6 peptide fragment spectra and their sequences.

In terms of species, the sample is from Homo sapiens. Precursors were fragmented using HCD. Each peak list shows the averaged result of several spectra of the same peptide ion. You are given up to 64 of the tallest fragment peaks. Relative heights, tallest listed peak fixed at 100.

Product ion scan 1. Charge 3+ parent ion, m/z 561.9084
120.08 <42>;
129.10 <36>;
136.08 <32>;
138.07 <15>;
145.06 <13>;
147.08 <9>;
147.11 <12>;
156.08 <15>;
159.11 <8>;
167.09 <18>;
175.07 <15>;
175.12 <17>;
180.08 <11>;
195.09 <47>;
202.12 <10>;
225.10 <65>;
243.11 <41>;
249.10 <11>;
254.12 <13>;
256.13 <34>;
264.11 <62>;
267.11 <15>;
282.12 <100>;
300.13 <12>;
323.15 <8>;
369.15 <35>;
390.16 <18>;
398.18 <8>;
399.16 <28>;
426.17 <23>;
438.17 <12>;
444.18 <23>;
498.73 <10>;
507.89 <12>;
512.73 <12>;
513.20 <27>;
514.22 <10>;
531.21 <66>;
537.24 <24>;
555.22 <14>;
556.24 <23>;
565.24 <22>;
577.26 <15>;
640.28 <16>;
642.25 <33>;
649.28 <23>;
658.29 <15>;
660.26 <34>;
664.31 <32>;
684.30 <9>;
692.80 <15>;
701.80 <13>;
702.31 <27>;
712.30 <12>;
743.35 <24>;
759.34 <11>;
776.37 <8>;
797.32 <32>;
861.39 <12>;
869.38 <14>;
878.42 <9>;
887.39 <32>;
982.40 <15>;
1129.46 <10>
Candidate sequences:
#1 SGHSSVFGQHESGSGHS	99%
Modifications: none
Formula: C68H98N24O27
Share of listed intensity explained: 76%
Order taken from the database: S1-G2, S5-V6, H16-S17
Fragment matches: {"y2 +HS": 243.11, "y3 +G": 300.13, "y5 +GS": 444.18, "y6 +S": 531.21, "y7 +E": 660.26, "y8 +H": 797.32, "y8 2+": 399.16, "y10 +GQ": 982.40, "y11 +F": 1129.46, "y11 2+": 565.24, "y13 2+ +SV": 658.29, "y14 2+ +S": 701.80, "b2 +SG": 145.06, "b3 +H": 282.12, "b4 +S": 369.15, "b7 +SVF": 702.31, "b8 +G": 759.34, "b9 +Q": 887.39, "b10 2+ +H": 512.73, "b11 2+ +E": 577.26, "b13 2+ +SG": 649.28, "b14 2+ +S": 692.80, "y2-H2O": 225.10, "y5-H2O": 426.17, "y6-H2O": 513.20, "y7-H2O": 642.25, "y8-H2O 2+": 390.16, "b3-H2O": 264.11, "b5-H2O": 438.17, "b6-H2O": 537.24, "b9-H2O": 869.38, "b13-H2O 2+": 640.28, "b15-H2O 2+": 712.30, "a3": 254.12, "p-NH3 3+": 556.24, "int SS-CO": 147.08, "int GH-CO": 167.09, "int SS": 175.07, "int GH": 195.09, "int HE-H2O": 249.10, "int HE": 267.11, "int GQH": 323.15, "F immonium": 120.08}

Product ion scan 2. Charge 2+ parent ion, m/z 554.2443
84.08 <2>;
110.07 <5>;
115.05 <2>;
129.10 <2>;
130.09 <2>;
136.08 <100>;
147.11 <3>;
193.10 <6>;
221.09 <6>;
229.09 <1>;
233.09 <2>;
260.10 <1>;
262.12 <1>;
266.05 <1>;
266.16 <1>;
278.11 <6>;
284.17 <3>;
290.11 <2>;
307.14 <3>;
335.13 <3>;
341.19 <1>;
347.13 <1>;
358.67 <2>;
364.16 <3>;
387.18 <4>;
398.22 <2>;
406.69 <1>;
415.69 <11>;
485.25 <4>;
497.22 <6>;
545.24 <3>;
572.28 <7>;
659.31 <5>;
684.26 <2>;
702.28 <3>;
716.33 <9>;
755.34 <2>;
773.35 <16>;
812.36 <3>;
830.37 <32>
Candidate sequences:
#1 GGYGGGSSSGGHK	99%
Modifications: none
Formula: C44H66N16O18
Share of listed intensity explained: 93%
Order taken from the database: S9-G10
Fragment matches: {"y1 +K": 147.11, "y2 +H": 284.17, "y3 +G": 341.19, "y5 +SG": 485.25, "y6 +S": 572.28, "y7 +S": 659.31, "y8 +G": 716.33, "y8 2+": 358.67, "y9 +G": 773.35, "y9 2+": 387.18, "y10 +G": 830.37, "y10 2+": 415.69, "y11 2+ +Y": 497.22, "b2 +GG": 115.05, "b3 +Y": 278.11, "b4 +G": 335.13, "y1-H2O": 129.10, "y1-NH3": 130.09, "y2-H2O": 266.16, "y9-H2O": 755.34, "y10-H2O": 812.36, "y10-H2O 2+": 406.69, "b3-H2O": 260.10, "a4": 307.14, "p-H2O 2+": 545.24, "int GY-CO": 193.10, "int GY": 221.09, "K-NH3 immonium": 84.08, "H immonium": 110.07, "Y immonium": 136.08}

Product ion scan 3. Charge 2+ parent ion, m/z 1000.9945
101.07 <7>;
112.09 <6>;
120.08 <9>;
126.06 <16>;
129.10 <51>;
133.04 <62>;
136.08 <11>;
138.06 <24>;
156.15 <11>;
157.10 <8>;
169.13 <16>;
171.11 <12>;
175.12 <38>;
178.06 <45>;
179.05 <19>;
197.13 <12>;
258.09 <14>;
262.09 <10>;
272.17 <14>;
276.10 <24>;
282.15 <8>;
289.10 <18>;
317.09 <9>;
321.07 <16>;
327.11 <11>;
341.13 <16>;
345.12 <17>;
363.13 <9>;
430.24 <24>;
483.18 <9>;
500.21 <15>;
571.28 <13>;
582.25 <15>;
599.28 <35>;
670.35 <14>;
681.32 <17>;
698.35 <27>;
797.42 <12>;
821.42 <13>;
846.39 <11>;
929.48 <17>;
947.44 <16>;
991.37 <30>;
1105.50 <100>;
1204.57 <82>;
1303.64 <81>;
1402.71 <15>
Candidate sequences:
#1 VPSNSNVVVGTTNAC(+57.02)APSAR	90%
Modifications: carbamidomethylation on C15
Formula: C81H137N27O30S
Share of listed intensity explained: 63%
Order taken from the database: V1-P2, S3-N6, G10-T11, N13-A16, P17-A19
Fragment matches: {"y1 +R": 175.12, "y4 +PSA": 430.24, "y8": 846.39, "y9 +T": 947.44, "y11 +GT": 1105.50, "y12 +V": 1204.57, "y13 +V": 1303.64, "y14 +V": 1402.71, "b2 +VP": 197.13, "b6": 599.28, "b7 +V": 698.35, "b8 +V": 797.42, "b6-NH3": 582.25, "b7-NH3": 681.32, "a2": 169.13, "a6": 571.28, "a7": 670.35, "int VG-CO": 129.10, "int VG": 157.10, "int PSNSN": 500.21, "R-NH3 immonium": 112.09, "C(cam) immonium": 133.04}

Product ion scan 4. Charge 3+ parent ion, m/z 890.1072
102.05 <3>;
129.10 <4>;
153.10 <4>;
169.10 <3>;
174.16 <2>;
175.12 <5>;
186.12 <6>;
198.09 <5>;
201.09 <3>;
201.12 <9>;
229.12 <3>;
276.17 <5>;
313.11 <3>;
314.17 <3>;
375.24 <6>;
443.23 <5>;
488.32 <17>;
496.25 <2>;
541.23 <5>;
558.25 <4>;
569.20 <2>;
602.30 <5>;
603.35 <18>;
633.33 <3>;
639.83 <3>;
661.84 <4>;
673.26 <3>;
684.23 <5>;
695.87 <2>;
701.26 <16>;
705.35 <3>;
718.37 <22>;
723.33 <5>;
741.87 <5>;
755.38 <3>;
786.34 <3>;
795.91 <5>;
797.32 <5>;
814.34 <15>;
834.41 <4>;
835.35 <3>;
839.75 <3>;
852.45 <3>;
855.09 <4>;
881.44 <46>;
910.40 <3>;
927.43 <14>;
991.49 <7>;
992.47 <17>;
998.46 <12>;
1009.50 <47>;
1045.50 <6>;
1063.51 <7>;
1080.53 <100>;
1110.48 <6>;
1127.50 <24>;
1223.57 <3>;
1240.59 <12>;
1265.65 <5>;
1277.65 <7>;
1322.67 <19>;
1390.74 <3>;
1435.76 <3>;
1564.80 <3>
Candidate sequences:
#1 RDLNM(+15.99)DC(+57.02)IIAEIKAQYDDIVTR	90%
Modifications: oxidation on M5 and carbamidomethylation on C7
Formula: C112H186N32O39S2
Share of listed intensity explained: 55%
Order taken from the database: R1-K13
Fragment matches: {"y1 +R": 175.12, "y2 +T": 276.17, "y3 +V": 375.24, "y4 +I": 488.32, "y5 +D": 603.35, "y6 +D": 718.37, "y7 +Y": 881.44, "y8 +Q": 1009.50, "y9 +A": 1080.53, "y8-H2O": 991.49, "y8-NH3": 992.47, "y8-H2O 2+": 496.25, "y9-NH3": 1063.51, "int AE": 201.09, "int VT": 201.12, "int DL": 229.12, "int IAE": 314.17, "E immonium": 102.05}

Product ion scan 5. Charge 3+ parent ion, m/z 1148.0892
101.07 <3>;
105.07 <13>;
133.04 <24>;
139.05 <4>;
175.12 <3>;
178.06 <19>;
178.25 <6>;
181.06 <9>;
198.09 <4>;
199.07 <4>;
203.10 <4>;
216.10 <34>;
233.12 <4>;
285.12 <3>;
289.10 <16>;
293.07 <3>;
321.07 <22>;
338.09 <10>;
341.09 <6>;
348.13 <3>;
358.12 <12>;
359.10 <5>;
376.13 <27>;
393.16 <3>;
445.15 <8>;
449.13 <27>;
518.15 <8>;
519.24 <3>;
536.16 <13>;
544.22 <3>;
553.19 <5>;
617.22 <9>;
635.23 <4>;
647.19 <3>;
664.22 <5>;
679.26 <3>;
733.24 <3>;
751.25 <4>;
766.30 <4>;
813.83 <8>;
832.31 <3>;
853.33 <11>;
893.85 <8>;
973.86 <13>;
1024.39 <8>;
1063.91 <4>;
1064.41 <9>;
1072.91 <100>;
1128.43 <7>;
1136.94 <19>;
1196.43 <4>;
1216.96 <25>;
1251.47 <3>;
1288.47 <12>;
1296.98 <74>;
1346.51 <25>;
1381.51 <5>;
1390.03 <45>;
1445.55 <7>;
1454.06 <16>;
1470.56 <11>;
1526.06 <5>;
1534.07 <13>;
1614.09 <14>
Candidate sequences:
#1 SQC(+57.02)C(+57.02)QSVC(+57.02)C(+57.02)QPTC(+57.02)C(+57.02)RPSC(+57.02)C(+57.02)ISSC(+57.02)C(+57.02)RPS	99%
Modifications: carbamidomethylation on C3, carbamidomethylation on C4, carbamidomethylation on C8, carbamidomethylation on C9, carbamidomethylation on C13, carbamidomethylation on C14, carbamidomethylation on C18, carbamidomethylation on C19, carbamidomethylation on C23 and carbamidomethylation on C24
Formula: C125H208N46O48S10
Share of listed intensity explained: 85%
Order taken from the database: S1-Q2, P16-I20, C24-R25, P26-S27
Fragment matches: {"y2 +PS": 203.10, "y4 +C(+57.02)R": 519.24, "y5 +C(+57.02)": 679.26, "y6 +S": 766.30, "y7 +S": 853.33, "y12": 1470.56, "y13 2+ +R": 813.83, "y14 2+ +C(+57.02)": 893.85, "y15 2+ +C(+57.02)": 973.86, "y16 2+ +T": 1024.39, "y17 2+ +P": 1072.91, "y18 2+ +Q": 1136.94, "y19 2+ +C(+57.02)": 1216.96, "y20 2+ +C(+57.02)": 1296.98, "y21 2+ +V": 1346.51, "y22 2+ +S": 1390.03, "y23 2+ +Q": 1454.06, "y24 2+ +C(+57.02)": 1534.07, "y25 2+ +C(+57.02)": 1614.09, "b2 +SQ": 216.10, "b3 +C(+57.02)": 376.13, "b4 +C(+57.02)": 536.16, "b5 +Q": 664.22, "b6 +S": 751.25, "y10-NH3 2+": 635.23, "y17-H2O 2+": 1063.91, "y17-NH3 2+": 1064.41, "y18-NH3 2+": 1128.43, "y20-NH3 2+": 1288.47, "y22-NH3 2+": 1381.51, "y23-NH3 2+": 1445.55, "b2-H2O": 198.09, "b2-NH3": 199.07, "b3-H2O": 358.12, "b3-NH3": 359.10, "b4-H2O": 518.15, "b5-NH3": 647.19, "b6-H2O": 733.24, "b7-H2O": 832.31, "a3": 348.13, "int QC(+57.02)": 289.10, "int C(+57.02)C(+57.02)-CO": 293.07, "int C(+57.02)C(+57.02)": 321.07, "int QC(+57.02)C(+57.02)": 449.13, "Q immonium": 101.07, "C(cam) immonium": 133.04}

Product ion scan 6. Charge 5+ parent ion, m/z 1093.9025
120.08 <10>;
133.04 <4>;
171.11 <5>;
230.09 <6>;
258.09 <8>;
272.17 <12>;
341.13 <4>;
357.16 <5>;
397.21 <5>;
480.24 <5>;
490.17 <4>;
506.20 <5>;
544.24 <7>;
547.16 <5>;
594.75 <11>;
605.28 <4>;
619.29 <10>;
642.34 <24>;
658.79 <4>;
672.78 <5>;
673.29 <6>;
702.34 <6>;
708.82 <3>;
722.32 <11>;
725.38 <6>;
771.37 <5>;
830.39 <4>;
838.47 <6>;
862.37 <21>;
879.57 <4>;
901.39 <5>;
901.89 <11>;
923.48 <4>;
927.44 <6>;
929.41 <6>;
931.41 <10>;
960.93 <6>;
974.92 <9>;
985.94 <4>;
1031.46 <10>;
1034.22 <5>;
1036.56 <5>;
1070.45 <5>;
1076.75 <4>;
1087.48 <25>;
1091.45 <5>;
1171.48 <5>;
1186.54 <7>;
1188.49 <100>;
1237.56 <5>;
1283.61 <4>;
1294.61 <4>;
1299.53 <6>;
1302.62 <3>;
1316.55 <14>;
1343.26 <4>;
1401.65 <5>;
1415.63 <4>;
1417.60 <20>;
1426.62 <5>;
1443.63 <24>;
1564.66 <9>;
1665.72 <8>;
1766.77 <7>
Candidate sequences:
#1 C(+57.02)PPPC(+57.02)HIPQPC(+57.02)VPTC(+57.02)FLLNSC(+57.02)QPTPGLETLNLTTFTQPC(+57.02)C(+57.02)EPC(+57.02)LPR	90%
Modifications: carbamidomethylation on C1, carbamidomethylation on C5, carbamidomethylation on C11, carbamidomethylation on C15, carbamidomethylation on C21, carbamidomethylation on C39, carbamidomethylation on C40 and carbamidomethylation on C43
Formula: C234H366N64O71S8
Share of listed intensity explained: 81%
Order taken from the database: C1-P2, P3-I7, P8-Q9, P10-C11, P13-C15, L18-Q22, P23-T24, P25-L32, P38-C39, P42-L44, P45-R46
Fragment matches: {"y2 +PR": 272.17, "y5 +PC(+57.02)L": 642.34, "y6 +E": 771.37, "y7 +C(+57.02)": 931.41, "y9 +PC(+57.02)": 1188.49, "y9 2+": 594.75, "y10 +Q": 1316.55, "y11 +T": 1417.60, "y12 +F": 1564.66, "y13 +T": 1665.72, "y14 +T": 1766.77, "y22 2+": 1302.62, "y24 2+ +PT": 1401.65, "b2 +C(+57.02)P": 258.09, "b7": 862.37, "b9 +PQ": 1087.48, "b9 2+": 544.24, "b11 2+ +PC(+57.02)": 672.78, "b12 +V": 1443.63, "b12 2+": 722.32, "b15 2+ +PTC(+57.02)": 901.39, "b16 2+ +F": 974.92, "b17 2+ +L": 1031.46, "y9-NH3": 1171.48, "y10-NH3": 1299.53, "b9-NH3": 1070.45, "a1": 133.04, "a2": 230.09, "a12": 1415.63, "int GL": 171.11, "int PC(+57.02)V": 357.16, "int PGLE": 397.21, "int NSC(+57.02)Q": 490.17, "int PTC(+57.02)F": 506.20, "int PC(+57.02)C(+57.02)E": 547.16, "int PPC(+57.02)HI": 605.28, "int PTC(+57.02)FL": 619.29, "int PPPC(+57.02)HI": 702.34, "F immonium": 120.08, "b11 2+ isotope": 673.29, "b15 2+ isotope": 901.89}